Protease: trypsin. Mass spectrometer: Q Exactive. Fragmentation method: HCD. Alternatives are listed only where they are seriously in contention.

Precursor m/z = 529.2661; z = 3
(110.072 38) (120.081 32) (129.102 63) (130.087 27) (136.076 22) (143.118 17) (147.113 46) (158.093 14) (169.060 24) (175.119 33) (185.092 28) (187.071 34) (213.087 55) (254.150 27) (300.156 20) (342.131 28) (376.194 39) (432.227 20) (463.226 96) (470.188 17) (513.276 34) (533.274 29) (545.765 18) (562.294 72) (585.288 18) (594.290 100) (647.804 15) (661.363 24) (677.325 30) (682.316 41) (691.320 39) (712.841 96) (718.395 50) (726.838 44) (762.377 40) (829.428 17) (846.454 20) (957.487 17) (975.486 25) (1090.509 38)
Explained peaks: 147.113 -> y1 +K | 432.227 -> y4 +GPM | 533.274 -> y5 +T | 661.363 -> y6 +K | 718.395 -> y7 +G | 846.454 -> y8 +Q | 975.486 -> y9 +E | 1090.509 -> y10 +D | 545.765 -> y10++ | 594.290 -> y11++ +P | 187.071 -> b2 +EG | 300.156 -> b3 +I | 129.102 -> y1-H2O | 130.087 -> y1-NH3 | 829.428 -> y8-NH3 | 957.487 -> y9-H2O | 585.288 -> y11-H2O++ | 169.060 -> b2-H2O | 342.131 -> int. PDE | 470.188 -> int. PDEQ
Likeliest peptide: EGIVPDEQGKTGPMK (very high, 99%)
Mods: none | Theoretical neutral mass: 1584.7818 Da | Mass error: -3.3 ppm | Matched intensity: 44% | Order taken from the database: E1-G2, G12-M14